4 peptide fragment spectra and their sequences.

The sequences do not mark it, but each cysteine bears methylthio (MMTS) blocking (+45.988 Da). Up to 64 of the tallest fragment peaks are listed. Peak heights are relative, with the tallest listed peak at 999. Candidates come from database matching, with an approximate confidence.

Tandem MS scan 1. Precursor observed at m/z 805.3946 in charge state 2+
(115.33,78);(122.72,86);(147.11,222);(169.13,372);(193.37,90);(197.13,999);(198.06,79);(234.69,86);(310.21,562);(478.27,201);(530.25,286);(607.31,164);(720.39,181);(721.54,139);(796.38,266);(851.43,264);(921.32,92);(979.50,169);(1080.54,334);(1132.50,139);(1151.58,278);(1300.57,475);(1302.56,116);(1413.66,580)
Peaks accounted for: 147.11 y1 +K, 478.27 y4 +SMI, 607.31 y5 +E, 720.39 y6 +L, 851.43 y7 +M, 979.50 y8 +Q, 1080.54 y9 +T, 1151.58 y10 +A, 1300.57 y11 +C, 1413.66 y12 +I, 197.13 b2 +PV, 310.21 b3 +I, 530.25 b5 +CA, 169.13 a2, 796.38 parent-H2O 2+
Best candidate: PVICATQMLESMIK
P(correct): 0.99
Calculated monoisotopic mass: 1608.7748 Da
Species: Homo sapiens
Measured neutral mass: 1608.775 Da

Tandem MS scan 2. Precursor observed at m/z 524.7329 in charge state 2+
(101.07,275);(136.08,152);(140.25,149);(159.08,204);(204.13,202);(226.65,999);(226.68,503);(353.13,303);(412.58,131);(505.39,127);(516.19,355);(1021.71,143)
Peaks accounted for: 204.13 y2 +GK, 353.13 y3 +C, 516.19 y4 +Y, 159.08 b2 +TG, 101.07 Imm-Q, 136.08 Imm-Y
Best candidate: TGQFVYCGK
P(correct): 0.99
Calculated monoisotopic mass: 1047.4518 Da
Species: Homo sapiens
Measured neutral mass: 1047.451 Da
Cleavage: one end was not made by the enzyme

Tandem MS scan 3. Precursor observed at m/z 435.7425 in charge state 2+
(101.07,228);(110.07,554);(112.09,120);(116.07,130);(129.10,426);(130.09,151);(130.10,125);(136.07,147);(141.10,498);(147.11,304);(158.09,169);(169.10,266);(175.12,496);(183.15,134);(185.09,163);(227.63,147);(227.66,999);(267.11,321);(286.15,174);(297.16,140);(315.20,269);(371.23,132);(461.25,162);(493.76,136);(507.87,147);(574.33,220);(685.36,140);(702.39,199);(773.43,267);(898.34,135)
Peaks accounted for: 175.12 y1 +R, 461.25 y4 +GTQ, 574.33 y5 +L, 702.39 y6 +Q, 773.43 y7 +A, 169.10 b2 +PA, 297.16 b3 +Q, 158.09 y1-NH3, 286.15 y2-NH3, 685.36 y6-NH3, 141.10 a2, 101.07 Imm-Q, 112.09 Imm-R-NH3
Best candidate: PAQLGTQR
P(correct): 0.99
Calculated monoisotopic mass: 869.4719 Da
Species: Homo sapiens
Measured neutral mass: 869.470 Da

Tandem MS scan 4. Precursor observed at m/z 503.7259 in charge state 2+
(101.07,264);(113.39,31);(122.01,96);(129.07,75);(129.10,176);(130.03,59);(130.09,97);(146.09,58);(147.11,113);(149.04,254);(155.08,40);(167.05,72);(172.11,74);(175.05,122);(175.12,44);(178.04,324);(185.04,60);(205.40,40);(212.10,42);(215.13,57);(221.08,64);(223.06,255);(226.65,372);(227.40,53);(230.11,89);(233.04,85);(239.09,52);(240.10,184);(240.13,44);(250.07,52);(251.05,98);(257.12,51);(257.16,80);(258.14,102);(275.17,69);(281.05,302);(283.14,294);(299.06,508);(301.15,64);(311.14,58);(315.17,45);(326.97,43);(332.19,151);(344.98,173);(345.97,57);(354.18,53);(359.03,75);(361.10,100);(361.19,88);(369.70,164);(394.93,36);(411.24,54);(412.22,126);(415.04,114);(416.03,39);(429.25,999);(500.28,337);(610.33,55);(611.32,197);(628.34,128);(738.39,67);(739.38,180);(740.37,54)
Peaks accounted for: 147.11 y1 +K, 275.17 y2 +Q, 332.19 y3 +G, 429.25 y4 +P, 215.13 y4 2+, 500.28 y5 +A, 628.34 y6 +Q, 251.05 b2 +CT, 129.10 y1-H2O, 130.09 y1-NH3, 257.16 y2-H2O, 258.14 y2-NH3, 315.17 y3-NH3, 411.24 y4-H2O, 412.22 y4-NH3, 611.32 y6-NH3, 233.04 b2-H2O, 361.10 b3-H2O, 122.01 a1, 223.06 a2, 283.14 int. PGQ, 354.18 int. QAPG, 101.07 Imm-Q
Best candidate: CTQQAPGQK
P(correct): 0.99
Calculated monoisotopic mass: 1005.4372 Da
Measured neutral mass: 1005.437 Da
Cleavage: one end was not made by the enzyme

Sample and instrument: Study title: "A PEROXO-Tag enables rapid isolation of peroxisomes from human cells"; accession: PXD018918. This one is from Homo sapiens. Experimental condition: strain: HEK293T; material: whole-cell lysate; extract: none (whole-cell digest); pool: Control-PEROXO and HA-PEROXO cells combined, high pH fractionated. Digestion: trypsin. The data come from Q Exactive HF-X.